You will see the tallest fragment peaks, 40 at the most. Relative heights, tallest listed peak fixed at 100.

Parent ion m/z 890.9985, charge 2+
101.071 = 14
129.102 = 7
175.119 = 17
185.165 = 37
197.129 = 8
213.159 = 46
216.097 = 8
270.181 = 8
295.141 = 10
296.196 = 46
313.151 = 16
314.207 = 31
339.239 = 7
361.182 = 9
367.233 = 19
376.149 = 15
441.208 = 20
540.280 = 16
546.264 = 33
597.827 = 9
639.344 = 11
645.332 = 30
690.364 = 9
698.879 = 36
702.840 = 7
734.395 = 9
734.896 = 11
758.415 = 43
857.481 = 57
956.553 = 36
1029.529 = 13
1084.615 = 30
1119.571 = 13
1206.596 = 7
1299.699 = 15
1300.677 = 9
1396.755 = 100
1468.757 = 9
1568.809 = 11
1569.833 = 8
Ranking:
1. VLTAPSQQVVLVNAGER (prob. 99%)
PTMs: none | Chemical formula: C77H133N23O25 | Monoisotopic mass: 1779.9843 Da | Precursor mass error: -1.0 ppm | Cleavages seen: 12 of 16 | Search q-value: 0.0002 | Protein: PsbP C-terminal domain-containing protein (D9Q98_008738, A0A9D4TIJ1) | Position in protein: 139-155 | Protein's organism: Chlorella vulgaris
Peak annotations:
- 1396.755: y(13)
- 857.481: y(8)
- 296.196: b(3)-H2O
- 213.159: b(2)
- 758.415: y(7)
- 185.165: a(2)
- 956.553: y(9)
- 698.879: y(13)^2+
- 546.264: y(5)
- 314.207: b(3)
- 1084.615: y(10)
- 645.332: y(6)
- 441.208: internal PSQQ
- 367.233: b(4)-H2O
- 175.119: y(1)
- 540.280: internal PSQQV
- 313.151: internal PSQ
- 1299.699: y(12)
- 101.071: immonium Q
- 734.896: y(14)^2+ isotope
- 639.344: internal PSQQVV
- 295.141: internal PSQ-H2O
- 734.395: y(14)^2+
- 361.182: y(3)
- 597.827: y(11)-H2O^2+
- 690.364: y(13)-NH3^2+
- 216.097: internal SQ

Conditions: The material is from Chlorella vulgaris. Sample details: material: whole cells; treatment: spark discharge; extract: pellet; time: directly processed. The protease here was trypsin. Recorded with HCD fragmentation (instrument: Q Exactive).